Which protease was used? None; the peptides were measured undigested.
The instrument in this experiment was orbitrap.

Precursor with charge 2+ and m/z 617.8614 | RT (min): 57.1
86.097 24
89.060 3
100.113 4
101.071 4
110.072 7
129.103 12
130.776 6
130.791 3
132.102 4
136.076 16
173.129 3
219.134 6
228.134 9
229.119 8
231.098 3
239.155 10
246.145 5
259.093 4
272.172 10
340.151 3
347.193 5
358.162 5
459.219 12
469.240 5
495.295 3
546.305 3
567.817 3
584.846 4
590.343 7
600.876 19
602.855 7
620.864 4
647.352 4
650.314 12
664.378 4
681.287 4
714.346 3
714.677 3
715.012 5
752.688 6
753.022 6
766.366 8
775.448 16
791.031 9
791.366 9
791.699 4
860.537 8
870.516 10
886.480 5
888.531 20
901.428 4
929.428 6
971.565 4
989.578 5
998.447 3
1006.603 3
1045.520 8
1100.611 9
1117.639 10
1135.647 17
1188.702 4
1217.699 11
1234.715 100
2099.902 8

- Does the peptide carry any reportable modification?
  No reportable modification.

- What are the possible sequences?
  RLFETKITQV, 0.99

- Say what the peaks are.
  86.097: immonium L/I, 101.071: immonium Q, 228.134: y2-H2O, 229.119: y2-NH3, 246.145: y2, 347.193: y3, 495.295: b8(2+), 546.305: b4, 647.352: b5, 775.448: b6, 860.537: a7, 870.516: b7-H2O, 888.531: b7, 971.565: b8-H2O, 989.578: b8, 1100.611: b9-NH3, 1117.639: b9, 1234.715: prec

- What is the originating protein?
  Complement C4-A (C4A, P0C0L4), residues 1641 to 1650 (shared; other genes: 1).

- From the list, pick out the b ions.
  b4, b5, b6, b7, b8 and b9.

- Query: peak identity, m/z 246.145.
  The peak at m/z 246.145 is assigned to y2, which represents the last 2 residues (QV), charge 1+.

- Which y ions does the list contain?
  y2 and y3.